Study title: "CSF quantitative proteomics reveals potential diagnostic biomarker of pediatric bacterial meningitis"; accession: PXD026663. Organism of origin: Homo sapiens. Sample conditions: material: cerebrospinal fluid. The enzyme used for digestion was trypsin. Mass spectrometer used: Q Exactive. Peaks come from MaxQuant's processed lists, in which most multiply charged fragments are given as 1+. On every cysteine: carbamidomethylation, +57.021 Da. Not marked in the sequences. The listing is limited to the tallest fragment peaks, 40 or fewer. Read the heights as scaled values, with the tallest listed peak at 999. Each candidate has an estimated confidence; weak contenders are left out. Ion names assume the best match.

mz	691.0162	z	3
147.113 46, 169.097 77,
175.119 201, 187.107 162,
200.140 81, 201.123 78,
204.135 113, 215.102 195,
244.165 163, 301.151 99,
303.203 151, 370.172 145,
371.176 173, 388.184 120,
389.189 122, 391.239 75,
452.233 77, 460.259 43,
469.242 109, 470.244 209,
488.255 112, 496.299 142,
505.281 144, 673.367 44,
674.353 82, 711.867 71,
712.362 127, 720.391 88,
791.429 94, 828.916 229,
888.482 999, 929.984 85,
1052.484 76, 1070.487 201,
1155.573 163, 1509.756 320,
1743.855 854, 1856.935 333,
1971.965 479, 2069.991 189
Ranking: unassigned